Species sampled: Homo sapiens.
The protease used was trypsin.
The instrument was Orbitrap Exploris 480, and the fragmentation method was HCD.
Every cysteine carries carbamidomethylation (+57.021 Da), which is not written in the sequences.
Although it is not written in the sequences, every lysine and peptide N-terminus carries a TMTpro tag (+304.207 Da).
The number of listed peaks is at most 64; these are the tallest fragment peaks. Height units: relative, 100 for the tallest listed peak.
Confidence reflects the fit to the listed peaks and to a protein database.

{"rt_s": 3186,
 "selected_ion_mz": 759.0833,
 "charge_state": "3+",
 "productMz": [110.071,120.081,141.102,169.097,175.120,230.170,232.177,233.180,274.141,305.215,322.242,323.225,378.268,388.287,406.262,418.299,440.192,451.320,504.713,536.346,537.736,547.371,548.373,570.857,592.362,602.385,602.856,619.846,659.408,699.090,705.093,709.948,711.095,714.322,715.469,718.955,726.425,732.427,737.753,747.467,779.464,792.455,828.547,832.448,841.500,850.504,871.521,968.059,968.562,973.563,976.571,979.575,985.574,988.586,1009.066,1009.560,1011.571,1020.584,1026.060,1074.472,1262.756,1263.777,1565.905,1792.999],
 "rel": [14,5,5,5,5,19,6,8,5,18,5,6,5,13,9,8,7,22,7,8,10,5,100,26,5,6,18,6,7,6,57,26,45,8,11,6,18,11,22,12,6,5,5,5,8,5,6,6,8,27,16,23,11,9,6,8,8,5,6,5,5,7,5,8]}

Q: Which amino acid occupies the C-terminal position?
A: Residue: lysine (K).

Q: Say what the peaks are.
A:
451.320 y1 +K
548.373 y2 +P
747.467 y4 +AQ
973.563 y6 +PE
406.262 b1 +T
779.464 b4 +M(ox)LL
979.575 b6 +LS
659.408 y3-NH3
602.385 b3-CH4SO
715.469 b4-CH4SO
828.547 b5-CH4SO
602.856 b8-H3PO4++
378.268 a1
726.425 precursor-H3PO4+++
737.753 precursor-CH4SO+++
305.215 cleaved tag

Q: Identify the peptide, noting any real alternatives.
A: TM(ox)LLLSRS(ph)PEAQPK
Confidence: 95%